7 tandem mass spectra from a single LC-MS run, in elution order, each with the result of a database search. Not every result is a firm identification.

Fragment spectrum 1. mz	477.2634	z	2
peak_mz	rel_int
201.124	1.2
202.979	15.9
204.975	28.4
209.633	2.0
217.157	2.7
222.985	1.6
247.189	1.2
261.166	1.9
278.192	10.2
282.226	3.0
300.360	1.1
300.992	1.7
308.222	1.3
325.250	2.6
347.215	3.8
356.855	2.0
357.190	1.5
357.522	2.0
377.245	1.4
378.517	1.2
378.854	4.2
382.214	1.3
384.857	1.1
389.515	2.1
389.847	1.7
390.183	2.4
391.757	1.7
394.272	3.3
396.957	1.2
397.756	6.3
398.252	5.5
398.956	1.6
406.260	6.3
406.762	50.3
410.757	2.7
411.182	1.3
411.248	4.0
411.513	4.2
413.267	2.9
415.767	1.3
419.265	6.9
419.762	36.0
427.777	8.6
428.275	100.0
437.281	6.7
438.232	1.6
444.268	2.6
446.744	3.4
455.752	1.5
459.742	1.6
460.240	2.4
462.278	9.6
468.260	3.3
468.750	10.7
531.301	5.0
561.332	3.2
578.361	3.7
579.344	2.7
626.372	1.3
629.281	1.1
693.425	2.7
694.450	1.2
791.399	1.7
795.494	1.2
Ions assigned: y(2)-NH3 at 261.166, y(2) at 278.192, b(2)-NH3 at 308.222, b(2) at 325.250, y(3)-H2O at 347.215, b(3)-H3PO4 at 394.272, prec-H3PO4++ at 428.275, y(4)-H2O at 444.268, y(4) at 462.278, prec-H2O++ at 468.260, prec-NH3++ at 468.750, y(5)-H3PO4 at 531.301, b(5)-H3PO4 at 578.361, y(5) at 629.281, y(6)-H3PO4 at 693.425, y(6) at 791.399
ID: R(+6)R(+6)S(ph)PSPR(+6)
Certainty: 85%
Alternatives: R(+6)R(+6)SPS(ph)PR(+6) 10%
Modified residues: a heavy SILAC label on R1, a heavy SILAC label on R2, phosphorylation on S3 and a heavy SILAC label on R7 | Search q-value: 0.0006 | Residues the ladder does not order: P4-S5, P6-R7

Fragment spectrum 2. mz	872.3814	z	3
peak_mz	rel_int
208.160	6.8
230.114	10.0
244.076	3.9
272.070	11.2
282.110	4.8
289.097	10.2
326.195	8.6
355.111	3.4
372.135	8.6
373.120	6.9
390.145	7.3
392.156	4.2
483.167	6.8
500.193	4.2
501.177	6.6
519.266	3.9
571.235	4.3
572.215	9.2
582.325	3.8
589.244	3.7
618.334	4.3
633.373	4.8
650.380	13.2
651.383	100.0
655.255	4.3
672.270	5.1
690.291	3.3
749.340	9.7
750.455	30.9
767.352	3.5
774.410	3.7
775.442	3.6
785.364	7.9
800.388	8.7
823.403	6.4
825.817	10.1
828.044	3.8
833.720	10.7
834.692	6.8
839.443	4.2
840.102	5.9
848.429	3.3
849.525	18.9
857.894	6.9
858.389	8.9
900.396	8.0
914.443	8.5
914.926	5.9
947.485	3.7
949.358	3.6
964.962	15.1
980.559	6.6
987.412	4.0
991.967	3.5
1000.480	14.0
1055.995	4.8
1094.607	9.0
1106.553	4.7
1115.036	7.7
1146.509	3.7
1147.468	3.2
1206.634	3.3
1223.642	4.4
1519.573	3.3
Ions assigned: y(2) at 208.160, internal TQ at 230.114, b(2)-NH3 at 272.070, b(2) at 289.097, y(6)-H3PO4++ at 326.195, b(3)-H2O at 372.135, b(3)-NH3 at 373.120, b(3) at 390.145, b(4)-H2O at 500.193, b(4)-NH3 at 501.177, b(5)-H2O at 571.235, b(5)-NH3 at 572.215, b(5) at 589.244, y(6)-H3PO4 at 651.383, b(6) at 690.291, y(7)-H3PO4 at 750.455, b(7)-H2O at 785.364, y(14)-H3PO4++ at 800.388, y(7) at 848.429, y(8)-H3PO4 at 849.525, y(15)-H3PO4++ at 857.894, y(15)-H3PO4++ M+1 at 858.389, b(8)-H2O at 900.396, y(16)-H3PO4++ at 914.443, y(17)-H3PO4++ at 964.962, y(9)-H3PO4 at 980.559, b(9)-H2O at 987.412, y(18)-H3PO4++ at 1000.480, y(10)-H3PO4 at 1094.607, y(20)-H3PO4++ at 1115.036, y(11)-H3PO4 at 1223.642, b(13)-H2O at 1519.573
ID: QC(cam)TQATLDSC(cam)EENMVVPS(ph)R(+6)DGK(+4)
Certainty: 99%
Modified residues: carbamidomethylation on C2, carbamidomethylation on C10, phosphorylation on S18, a heavy SILAC label on R19 and a SILAC label on K22 | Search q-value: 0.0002 | Residues the ladder does not order: Q1-C2, Q4-A5, L7-V15, V16-D20, G21-K22

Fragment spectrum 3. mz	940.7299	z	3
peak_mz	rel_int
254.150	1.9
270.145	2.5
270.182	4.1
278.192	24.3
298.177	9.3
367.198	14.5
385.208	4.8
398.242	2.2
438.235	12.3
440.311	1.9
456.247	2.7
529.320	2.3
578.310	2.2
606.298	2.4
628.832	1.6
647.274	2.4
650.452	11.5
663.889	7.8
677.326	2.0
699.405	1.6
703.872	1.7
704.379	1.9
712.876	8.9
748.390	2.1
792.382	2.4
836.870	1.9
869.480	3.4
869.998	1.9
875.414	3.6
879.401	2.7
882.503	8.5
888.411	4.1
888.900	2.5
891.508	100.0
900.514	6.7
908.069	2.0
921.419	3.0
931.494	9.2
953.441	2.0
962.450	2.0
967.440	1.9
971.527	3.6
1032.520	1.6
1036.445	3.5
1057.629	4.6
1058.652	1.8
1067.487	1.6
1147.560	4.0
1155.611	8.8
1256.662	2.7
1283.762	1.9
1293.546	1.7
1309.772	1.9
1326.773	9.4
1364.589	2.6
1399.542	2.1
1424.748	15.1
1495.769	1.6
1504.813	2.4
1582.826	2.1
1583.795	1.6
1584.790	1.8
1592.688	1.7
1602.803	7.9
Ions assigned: b(6) at 606.298, b(11)++ at 647.274, b(7) at 792.382, prec-H3PO4+++ at 908.069, b(8) at 921.419, y(8)-H3PO4 at 967.440, b(9) at 1036.445, b(11) at 1293.546, b(12) at 1364.589, b(14) at 1592.688
ID: GR(+6)AEGEWEDQEALDYFS(ph)DK(+4)ES(ph)GK(+4)
Certainty: 75%
Alternatives: other 25%

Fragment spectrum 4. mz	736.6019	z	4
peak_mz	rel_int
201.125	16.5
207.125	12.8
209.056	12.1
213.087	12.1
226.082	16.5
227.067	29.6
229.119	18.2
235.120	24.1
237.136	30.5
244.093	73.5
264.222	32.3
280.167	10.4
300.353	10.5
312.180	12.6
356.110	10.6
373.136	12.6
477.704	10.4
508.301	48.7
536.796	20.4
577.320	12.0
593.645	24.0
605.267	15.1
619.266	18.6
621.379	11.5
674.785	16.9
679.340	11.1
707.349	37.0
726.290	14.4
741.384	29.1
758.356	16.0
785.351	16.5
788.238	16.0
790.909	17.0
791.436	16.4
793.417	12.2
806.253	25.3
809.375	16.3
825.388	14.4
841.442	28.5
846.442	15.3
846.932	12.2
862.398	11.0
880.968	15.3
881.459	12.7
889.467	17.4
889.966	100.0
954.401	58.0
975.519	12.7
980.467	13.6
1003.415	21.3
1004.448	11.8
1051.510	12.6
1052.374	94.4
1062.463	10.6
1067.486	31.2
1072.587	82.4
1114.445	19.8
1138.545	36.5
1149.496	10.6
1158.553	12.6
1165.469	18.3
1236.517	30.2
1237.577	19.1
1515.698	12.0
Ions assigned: internal SL at 201.125, internal HP-CO at 207.125, internal LD at 229.119, internal HP at 235.120, b(2) at 237.136, y(2) at 264.222, b(9)-H3PO4++ at 477.704, y(10)++ at 536.796, y(17)+++ at 593.645, y(5) at 621.379, b(7)-H3PO4 at 726.290, y(14)++ at 741.384, y(15)++ at 790.909, b(7)-H2O at 806.253, y(16)++ at 841.442, y(17)-H2O++ at 880.968, y(17)-NH3++ at 881.459, y(17)++ at 889.966, b(9)-H3PO4 at 954.401, y(9) at 975.519, b(9) at 1052.374, b(10)-H3PO4 at 1067.486, y(10) at 1072.587, b(10) at 1165.469
ID: HVMS(ph)DSSLDLPTVSGQHPPAADIEDLK(+4)
Certainty: 60%
Alternatives: HVMSDS(ph)SLDLPTVSGQHPPAADIEDLK(+4) 20%; HVMSDSS(ph)LDLPTVSGQHPPAADIEDLK(+4) 10%

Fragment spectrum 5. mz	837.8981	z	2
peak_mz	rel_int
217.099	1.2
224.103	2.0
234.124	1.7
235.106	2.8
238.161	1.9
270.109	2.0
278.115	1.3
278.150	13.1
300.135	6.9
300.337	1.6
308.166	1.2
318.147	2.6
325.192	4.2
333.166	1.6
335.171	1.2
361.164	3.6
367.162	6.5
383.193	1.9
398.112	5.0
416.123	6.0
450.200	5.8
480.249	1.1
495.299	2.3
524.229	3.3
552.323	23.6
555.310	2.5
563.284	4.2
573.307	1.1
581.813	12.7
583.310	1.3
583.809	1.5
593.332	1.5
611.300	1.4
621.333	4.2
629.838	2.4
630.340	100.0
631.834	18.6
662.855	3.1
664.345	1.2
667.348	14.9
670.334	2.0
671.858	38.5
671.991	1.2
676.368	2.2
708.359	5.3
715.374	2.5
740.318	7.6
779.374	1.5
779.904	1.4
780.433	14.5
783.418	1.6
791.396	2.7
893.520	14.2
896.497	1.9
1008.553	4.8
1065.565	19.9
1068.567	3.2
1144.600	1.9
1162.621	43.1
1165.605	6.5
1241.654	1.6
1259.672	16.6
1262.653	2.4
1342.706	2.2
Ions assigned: b(2)-H2O at 217.099, b(2) at 235.106, y(2) at 238.161, internal PGD at 270.109, y(3)-NH3 at 308.166, b(3)-H3PO4 at 318.147, y(3) at 325.192, internal PPGD at 367.162, internal PGDL at 383.193, b(3)-H2O at 398.112, b(3) at 416.123, internal PPGDL at 480.249, y(5) at 495.299, y(6) at 552.323, y(12)++ at 581.813, internal PPGDLL at 593.332, y(13)-H2O++ at 621.333, y(13)++ at 630.340, y(7) at 667.348, y(14)-H3PO4++ at 671.858, y(15)-H3PO4++ at 715.374, y(8) at 780.433, y(9) at 893.520, y(10) at 1008.553, y(11) at 1065.565, y(12)-H2O at 1144.600, y(12) at 1162.621, y(13)-H2O at 1241.654, y(13) at 1259.672, y(14)-H3PO4 at 1342.706
ID: FST(ph)PPGDLLDGGLSGR(+6)
Certainty: 98%
Modified residues: phosphorylation on T3 and a heavy SILAC label on R16 | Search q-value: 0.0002 | Residues the ladder does not order: F1-S2, G12-L13, G15-R16

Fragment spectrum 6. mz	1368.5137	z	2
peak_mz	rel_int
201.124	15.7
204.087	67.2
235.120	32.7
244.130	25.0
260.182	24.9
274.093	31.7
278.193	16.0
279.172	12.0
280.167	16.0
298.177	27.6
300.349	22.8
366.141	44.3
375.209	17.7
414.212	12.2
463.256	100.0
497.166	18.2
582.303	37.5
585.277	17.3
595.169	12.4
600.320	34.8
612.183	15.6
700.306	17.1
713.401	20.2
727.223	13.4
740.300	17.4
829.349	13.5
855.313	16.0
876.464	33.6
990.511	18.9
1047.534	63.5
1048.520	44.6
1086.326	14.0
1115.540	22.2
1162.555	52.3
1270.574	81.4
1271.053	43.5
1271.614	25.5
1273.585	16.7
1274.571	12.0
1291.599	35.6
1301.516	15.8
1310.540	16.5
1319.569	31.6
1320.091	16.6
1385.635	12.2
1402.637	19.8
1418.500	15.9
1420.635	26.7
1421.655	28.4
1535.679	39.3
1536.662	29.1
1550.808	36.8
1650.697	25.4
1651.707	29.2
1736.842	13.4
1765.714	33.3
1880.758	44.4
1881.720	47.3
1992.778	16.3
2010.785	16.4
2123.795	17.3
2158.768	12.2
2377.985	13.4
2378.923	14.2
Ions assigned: internal SL at 201.124, internal HP at 235.120, b(3) at 244.130, y(2) at 279.172, internal PSL-H2O at 280.167, internal PSL at 298.177, internal YLH at 414.212, y(4) at 463.256, y(5)-H2O at 582.303, b(6)-H2O at 595.169, y(5) at 600.320, y(6) at 713.401, b(7) at 727.223, y(7) at 876.464, y(8) at 990.511, y(9) at 1047.534, b(10) at 1086.326, y(10) at 1162.555, y(11)-H2O at 1273.585, y(11)-NH3 at 1274.571, y(11) at 1291.599, y(12)-H2O at 1402.637, y(12) at 1420.635, y(13) at 1535.679, y(14) at 1650.697, y(14) M+1 at 1651.707, y(15) at 1765.714, y(16) at 1880.758, y(17)-NH3 at 1992.778, y(18) at 2123.795
ID: SGVS(ph)SDNEDDDDEEDGNYLHPSLF
Certainty: 60%
Alternatives: SGVSS(ph)DNEDDDDEEDGNYLHPSLF 35%

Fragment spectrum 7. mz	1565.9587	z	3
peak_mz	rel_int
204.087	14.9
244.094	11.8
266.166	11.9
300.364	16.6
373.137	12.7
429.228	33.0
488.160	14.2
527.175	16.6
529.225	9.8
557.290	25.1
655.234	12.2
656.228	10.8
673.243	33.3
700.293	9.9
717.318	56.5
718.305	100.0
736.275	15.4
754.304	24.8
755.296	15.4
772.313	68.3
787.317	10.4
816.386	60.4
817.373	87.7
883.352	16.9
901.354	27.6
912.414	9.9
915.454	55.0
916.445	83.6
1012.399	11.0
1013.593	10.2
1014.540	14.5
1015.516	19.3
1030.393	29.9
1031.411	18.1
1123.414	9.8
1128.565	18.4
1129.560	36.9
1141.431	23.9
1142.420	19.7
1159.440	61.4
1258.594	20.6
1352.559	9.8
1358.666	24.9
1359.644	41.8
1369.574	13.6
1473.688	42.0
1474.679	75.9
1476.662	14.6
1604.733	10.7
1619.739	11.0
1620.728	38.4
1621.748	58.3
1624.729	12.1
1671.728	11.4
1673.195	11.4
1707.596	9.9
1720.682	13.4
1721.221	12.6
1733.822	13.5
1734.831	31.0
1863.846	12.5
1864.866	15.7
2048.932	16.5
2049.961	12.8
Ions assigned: b(3) at 244.094, y(2) at 266.166, b(4) at 373.137, y(3) at 429.228, b(5) at 488.160, b(6)-H2O at 527.175, y(4) at 557.290, b(7)-H2O at 655.234, b(7) at 673.243, y(5)-NH3 at 700.293, y(5) at 717.318, b(8)-H2O at 754.304, b(8) at 772.313, y(6) at 816.386, b(9)-H2O at 883.352, b(9) at 901.354, y(7) at 915.454, b(10) at 1030.393, y(9) at 1128.565, b(11)-H2O at 1141.431, b(11)-NH3 at 1142.420, b(11) at 1159.440, b(13)-NH3 at 1352.559, y(11) at 1358.666, b(13) at 1369.574, y(12) at 1473.688, y(28)++ at 1720.682, y(14) at 1733.822
ID: DGAEDGQVEEEPLNS(ph)EDDVS(ph)DEEGQELFDTENVVVC(cam)QYDK(+4)
Certainty: 99%
Modified residues: phosphorylation on S15, phosphorylation on S20, carbamidomethylation on C36 and a SILAC label on K40 | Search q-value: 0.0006 | Residues the ladder does not order: D1-A3, G6-Q7, N14-E26, L27-F28, T30-E31, N32-V33, D39-K40

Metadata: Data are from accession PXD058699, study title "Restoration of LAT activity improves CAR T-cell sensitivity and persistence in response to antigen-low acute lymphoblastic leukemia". Organism(s): Homo sapiens. The sample: strain: Jurkat (CD22BBz CAR clone) co-incubated with NALM6; material: cells; time: 15 min co-incubation; extract: phosphopeptides (TiO2 and Fe-NTA enrichment); fraction: high pH fraction 11. Protease for the digest: trypsin. Setup: Q Exactive HF-X, HCD.